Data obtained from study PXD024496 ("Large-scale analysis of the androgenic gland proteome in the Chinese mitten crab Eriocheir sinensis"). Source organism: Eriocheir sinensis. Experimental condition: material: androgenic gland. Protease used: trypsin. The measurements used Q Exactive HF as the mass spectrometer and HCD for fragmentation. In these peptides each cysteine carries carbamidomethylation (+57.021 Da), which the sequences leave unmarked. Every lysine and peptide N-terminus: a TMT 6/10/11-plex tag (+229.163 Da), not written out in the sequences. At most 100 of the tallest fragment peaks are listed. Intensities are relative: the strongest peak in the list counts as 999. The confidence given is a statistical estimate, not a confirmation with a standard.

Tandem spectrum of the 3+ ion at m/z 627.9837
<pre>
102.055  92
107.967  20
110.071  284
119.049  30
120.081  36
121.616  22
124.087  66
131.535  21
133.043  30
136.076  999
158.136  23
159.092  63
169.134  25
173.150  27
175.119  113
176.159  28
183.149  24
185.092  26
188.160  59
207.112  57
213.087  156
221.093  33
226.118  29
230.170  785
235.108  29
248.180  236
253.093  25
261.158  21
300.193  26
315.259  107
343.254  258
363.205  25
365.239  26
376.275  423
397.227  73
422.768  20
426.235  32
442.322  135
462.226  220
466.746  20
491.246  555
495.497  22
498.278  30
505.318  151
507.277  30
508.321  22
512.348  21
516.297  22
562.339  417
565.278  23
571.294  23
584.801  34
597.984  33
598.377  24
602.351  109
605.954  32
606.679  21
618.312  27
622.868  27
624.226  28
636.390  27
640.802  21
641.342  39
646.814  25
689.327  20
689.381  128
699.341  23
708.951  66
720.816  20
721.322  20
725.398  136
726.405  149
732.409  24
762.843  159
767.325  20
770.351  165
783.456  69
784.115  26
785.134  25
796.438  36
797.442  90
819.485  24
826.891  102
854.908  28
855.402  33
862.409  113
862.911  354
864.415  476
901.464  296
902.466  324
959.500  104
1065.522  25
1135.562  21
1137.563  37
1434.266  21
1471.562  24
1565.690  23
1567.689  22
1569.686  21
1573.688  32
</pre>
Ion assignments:
* 102.055 = imm E
* 133.043 = imm C(cam)
* 136.076 = imm Y
* 230.170 = whole tag
* 315.259 = a1
* 343.254 = b1
* 363.205 = y4^2
* 376.275 = y1
* 442.322 = b2
* 505.318 = y2
* 562.339 = y3
* 602.351 = b3
* 640.802 = y9^2
* 689.381 = b4
* 720.816 = y10^2
* 721.322 = y10^2+i
* 725.398 = y4
* 770.351 = y11^2
* 796.438 = y5
* 959.500 = y6
Best hit: LVCSPDYAYGEK and a sodium ion in place of a proton (+21.982 Da), position not fixed by the fragments (0.90)
Protein match: peptidylprolyl isomerase (A0AAU7EA32)